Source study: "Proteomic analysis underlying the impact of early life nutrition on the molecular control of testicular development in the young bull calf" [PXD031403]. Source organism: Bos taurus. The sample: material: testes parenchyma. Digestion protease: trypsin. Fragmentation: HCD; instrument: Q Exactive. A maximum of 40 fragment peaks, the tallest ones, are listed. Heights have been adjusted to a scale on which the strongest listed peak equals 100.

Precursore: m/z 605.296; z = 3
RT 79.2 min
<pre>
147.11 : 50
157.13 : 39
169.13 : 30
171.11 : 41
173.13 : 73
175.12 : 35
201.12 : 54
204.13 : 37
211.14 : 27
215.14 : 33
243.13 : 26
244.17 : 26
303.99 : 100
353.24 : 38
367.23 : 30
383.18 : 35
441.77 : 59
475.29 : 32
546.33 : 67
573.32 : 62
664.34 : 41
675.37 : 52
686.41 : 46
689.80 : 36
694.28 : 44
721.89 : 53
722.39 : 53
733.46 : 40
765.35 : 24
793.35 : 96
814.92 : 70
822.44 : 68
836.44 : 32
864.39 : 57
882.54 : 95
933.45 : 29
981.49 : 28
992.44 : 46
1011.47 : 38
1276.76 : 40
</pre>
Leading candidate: DSGRDYVAQFEASALGK
Confidence: 0.99
Formula: C78H120N22O28; Theoretical neutral mass: 1812.8642 Da; Intensity explained: 30%; Species: Bos taurus
Peak identities: y1 +K at 147.11; y2 +G at 204.13; y5 +SAL at 475.29; y6 +A at 546.33; y7 +E at 675.37; y8 +F at 822.44; b6 at 694.28; b7 +V at 793.35; b8 +A at 864.39; b9 +Q at 992.44; a7 at 765.35